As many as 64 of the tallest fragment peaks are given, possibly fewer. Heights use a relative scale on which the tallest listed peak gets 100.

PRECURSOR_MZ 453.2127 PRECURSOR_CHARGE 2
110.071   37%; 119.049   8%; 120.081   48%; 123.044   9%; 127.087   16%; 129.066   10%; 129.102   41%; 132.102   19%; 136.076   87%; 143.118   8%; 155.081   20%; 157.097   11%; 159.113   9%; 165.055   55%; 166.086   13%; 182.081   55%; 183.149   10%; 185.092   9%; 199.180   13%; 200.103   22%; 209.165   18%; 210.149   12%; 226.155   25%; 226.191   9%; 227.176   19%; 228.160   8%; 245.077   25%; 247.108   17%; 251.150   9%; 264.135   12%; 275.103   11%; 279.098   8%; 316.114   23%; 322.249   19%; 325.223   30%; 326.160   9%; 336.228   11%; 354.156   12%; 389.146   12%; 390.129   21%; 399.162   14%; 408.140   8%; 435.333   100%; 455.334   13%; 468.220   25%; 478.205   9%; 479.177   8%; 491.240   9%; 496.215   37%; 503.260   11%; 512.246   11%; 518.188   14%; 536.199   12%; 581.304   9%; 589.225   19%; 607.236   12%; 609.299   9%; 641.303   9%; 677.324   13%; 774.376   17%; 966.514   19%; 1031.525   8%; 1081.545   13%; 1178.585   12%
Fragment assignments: 110.071 = H immonium, 120.081 = F immonium, 166.086 = y1, 503.260 = y4, 677.324 = y6, 774.376 = y7
Suggested sequence: MPSSSHLF (0.90)
PTMs: none | Formula: C40H60N10O12S | Precursor mass error: -0.5 ppm | Backbone bonds with an ion: 4 of 7 | Protein match: 5'-3' exoribonuclease 1 (XRN1, Q8IZH2) | Position in protein: 1556-1563 | Protein's organism: Homo sapiens | Order taken from the database: S5-L7

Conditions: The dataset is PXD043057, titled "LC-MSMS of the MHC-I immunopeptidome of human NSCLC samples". Organism of origin: Homo sapiens. Sample details: material: lung tumor tissue; clinical group: non-small cell lung carcinoma; extract: MHC class I immunoprecipitation (W6/32), eluted peptides. These are peptides measured without any protease digest. Data were collected on orbitrap.